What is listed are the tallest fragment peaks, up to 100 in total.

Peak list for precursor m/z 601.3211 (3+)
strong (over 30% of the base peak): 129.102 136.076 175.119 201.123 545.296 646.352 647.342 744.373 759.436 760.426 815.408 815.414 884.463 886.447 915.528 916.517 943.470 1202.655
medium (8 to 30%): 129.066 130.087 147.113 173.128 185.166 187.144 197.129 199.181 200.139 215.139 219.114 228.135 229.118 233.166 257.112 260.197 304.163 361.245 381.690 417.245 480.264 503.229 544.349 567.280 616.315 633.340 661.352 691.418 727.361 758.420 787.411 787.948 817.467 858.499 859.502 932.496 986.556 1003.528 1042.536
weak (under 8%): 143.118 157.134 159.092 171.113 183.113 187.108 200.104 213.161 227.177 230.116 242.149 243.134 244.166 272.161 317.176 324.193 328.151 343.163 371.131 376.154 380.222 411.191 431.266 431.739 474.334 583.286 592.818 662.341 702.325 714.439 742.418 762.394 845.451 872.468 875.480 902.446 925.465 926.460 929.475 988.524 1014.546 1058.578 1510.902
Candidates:
#1 IGIM[Oxidation]GGAQAAGVLTQIER via the M+1 peak | more likely than not
#2 IGIM[Oxidation]GGAQAAGVLTQ[Deamidated]IER | less likely
Interpreted peaks under the best match: b(8) = 744.37; b(11) = 943.47; y(5) = 646.35; y(6) = 759.44; b(9) = 815.41; y(8) = 915.53; y(1) = 175.12; b(10) = 886.45; y(3) = 417.25; y(9) = 986.56; b(7) = 616.32; int. AGV = 228.14; b(12) = 1042.54; y(2) = 304.16; y(7) M+1 = 859.50; y(7) = 858.50; a(9) = 787.41; b(11)-H2O M+1 = 926.46; b(2) = 171.11; a(12) = 1014.55; a(2) = 143.12; int. AAG = 200.10; b(11)-H2O = 925.47; y(6)-NH3 = 742.42; y(6)++ = 380.22

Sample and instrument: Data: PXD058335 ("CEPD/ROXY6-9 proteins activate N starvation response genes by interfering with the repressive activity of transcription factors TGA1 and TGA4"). This sample is of Arabidopsis thaliana origin. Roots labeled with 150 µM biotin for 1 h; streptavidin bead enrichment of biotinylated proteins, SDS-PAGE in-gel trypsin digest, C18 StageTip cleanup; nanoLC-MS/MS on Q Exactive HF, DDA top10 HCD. Recorded for this sample: strain: Col-0; material: root; treatment: biotin 150 µM, 1 h; extract: streptavidin pull-down of biotinylated proteins. Proteins were proteolysed with trypsin. Instrument used: Q Exactive HF. Processing: isotope clusters collapsed and converted to charge 1; other peaks left as measured.